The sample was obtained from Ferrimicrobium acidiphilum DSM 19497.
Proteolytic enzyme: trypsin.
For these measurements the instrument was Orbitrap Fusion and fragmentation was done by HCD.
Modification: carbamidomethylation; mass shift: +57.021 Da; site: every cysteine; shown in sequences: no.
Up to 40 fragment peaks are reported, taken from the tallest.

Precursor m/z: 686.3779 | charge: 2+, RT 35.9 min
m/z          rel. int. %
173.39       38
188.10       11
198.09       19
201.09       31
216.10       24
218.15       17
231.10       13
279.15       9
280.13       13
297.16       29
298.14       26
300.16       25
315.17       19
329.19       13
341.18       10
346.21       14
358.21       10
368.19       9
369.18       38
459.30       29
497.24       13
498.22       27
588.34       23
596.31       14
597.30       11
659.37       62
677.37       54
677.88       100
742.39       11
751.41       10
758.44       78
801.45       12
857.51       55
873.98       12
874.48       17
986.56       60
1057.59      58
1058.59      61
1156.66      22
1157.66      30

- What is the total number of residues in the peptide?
  13 residues.

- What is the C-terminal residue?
  K, lysine.

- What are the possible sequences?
  1. QSVAEVVAELQAK (99%)

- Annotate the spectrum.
  a2 188.10, b2-H2O 198.09, int. AE 201.09, b2 216.10, y2 218.15, b3-H2O 297.16, b3-NH3 298.14, int. VAE 300.16, b3 315.17, y3-NH3 329.19, y3 346.21, b4-H2O 368.19, b4-NH3 369.18, y4 459.30, b5-H2O 497.24, b5-NH3 498.22, y5 588.34, b6-H2O 596.31, b6-NH3 597.30, y6 659.37, prec-H2O++ 677.37, y7 758.44, y8 857.51, y9 986.56, y10 1057.59, y10 13C 1058.59, y11 1156.66, y11 13C 1157.66

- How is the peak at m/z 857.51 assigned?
  At m/z 857.51: y8, corresponding to the last 8 residues (VVAELQAK), charge 1+.

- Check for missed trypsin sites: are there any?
  There are none.